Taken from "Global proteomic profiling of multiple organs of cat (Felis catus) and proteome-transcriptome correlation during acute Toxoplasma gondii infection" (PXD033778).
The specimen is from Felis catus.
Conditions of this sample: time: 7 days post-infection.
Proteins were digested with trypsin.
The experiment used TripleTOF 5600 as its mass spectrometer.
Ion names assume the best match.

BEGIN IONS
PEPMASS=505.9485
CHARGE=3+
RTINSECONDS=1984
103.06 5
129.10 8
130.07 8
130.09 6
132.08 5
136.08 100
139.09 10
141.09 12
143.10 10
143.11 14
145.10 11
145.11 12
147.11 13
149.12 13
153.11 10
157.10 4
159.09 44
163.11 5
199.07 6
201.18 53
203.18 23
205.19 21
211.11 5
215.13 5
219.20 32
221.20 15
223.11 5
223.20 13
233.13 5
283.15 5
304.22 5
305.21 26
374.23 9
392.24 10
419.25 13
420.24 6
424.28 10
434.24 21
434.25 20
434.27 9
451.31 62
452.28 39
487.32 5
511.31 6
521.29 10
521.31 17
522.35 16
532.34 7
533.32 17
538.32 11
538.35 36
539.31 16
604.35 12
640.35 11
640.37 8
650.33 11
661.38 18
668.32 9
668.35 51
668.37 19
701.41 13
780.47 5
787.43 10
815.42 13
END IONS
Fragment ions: Imm-Y 136.08, intact tag 305.21, a1 424.28, y1 451.31, b1 452.28, a2 511.31, b2-H2O 521.31, y2 538.35, b2 539.31, a3 640.35, b3-H2O 650.33, b3 668.35, y3 701.41, a4 787.43, b4 815.42
Candidate sequences:
  [+304.2054]-FSEFYSK[+304.2054] (prob. 90%)
Mods: an iTRAQ 8-plex tag on the N-terminus and an iTRAQ 8-plex tag on K7
Elemental formula: C58[13C]14H106N14[15N]2O19
Share of listed intensity explained: 41%
Bonds covered: 6 of 6
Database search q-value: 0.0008
Organism: Felis catus
Measured neutral mass: 1514.824 Da
Residues whose order the peaks leave open: none